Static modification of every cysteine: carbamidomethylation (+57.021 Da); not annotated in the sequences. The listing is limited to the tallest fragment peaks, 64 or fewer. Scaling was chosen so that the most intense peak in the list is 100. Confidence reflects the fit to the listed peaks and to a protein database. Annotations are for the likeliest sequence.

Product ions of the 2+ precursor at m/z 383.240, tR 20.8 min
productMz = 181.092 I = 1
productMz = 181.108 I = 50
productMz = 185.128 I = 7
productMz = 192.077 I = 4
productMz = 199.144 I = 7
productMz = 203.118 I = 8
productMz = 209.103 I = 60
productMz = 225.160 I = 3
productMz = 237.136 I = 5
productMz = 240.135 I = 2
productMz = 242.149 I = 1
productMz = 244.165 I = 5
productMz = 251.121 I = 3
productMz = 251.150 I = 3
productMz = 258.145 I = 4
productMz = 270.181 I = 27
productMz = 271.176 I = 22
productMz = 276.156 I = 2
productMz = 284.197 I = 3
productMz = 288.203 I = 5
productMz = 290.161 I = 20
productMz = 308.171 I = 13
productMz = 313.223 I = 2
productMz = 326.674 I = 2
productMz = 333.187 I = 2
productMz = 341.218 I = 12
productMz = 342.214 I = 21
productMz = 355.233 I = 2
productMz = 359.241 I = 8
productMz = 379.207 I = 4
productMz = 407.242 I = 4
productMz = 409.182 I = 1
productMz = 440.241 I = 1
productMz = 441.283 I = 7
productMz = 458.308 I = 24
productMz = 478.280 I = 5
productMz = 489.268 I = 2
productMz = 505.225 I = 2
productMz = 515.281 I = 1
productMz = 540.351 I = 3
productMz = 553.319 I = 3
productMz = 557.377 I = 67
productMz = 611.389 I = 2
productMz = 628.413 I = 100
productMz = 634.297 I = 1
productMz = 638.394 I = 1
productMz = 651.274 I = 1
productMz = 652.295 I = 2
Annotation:
- 181.108: a2
- 185.128: int(AL)
- 199.144: int(VV)
- 209.103: b2
- 270.181: int(AVV)
- 271.176: y2-NH3
- 284.197: int(VAL)
- 288.203: y2
- 290.161: b3-H2O
- 308.171: b3
- 341.218: int(AVVA)
- 342.214: y3-NH3
- 359.241: y3
- 407.242: b4
- 441.283: y4-NH3
- 458.308: y4
- 478.280: b5
- 540.351: y5-NH3
- 557.377: y5
- 611.389: y6-NH3
- 628.413: y6
Best match: HAVVALR
Confidence in the match: very high, 99%
Molecular formula: C34H60N12O8 | Monoisotopic mass: 764.4657 Da | Intensity explained: 87% | Bonds covered: 5 of 6 | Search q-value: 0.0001 | Neutral mass: 764.465 Da

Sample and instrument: In terms of species, the sample is from Leishmania mexicana MHOM/GT/2001/U1103. Conditions of this sample: strain: MHOM/GT/2001/U1103 Cas9 T7; material: flagellar skeletons (axonemes) of promastigotes; genotype: parental (Cas9 T7); extract: detergent- and salt-insoluble flagellar skeleton fraction. The proteins had been digested by trypsin. The instrument in this experiment was Q Exactive; ions were fragmented by HCD.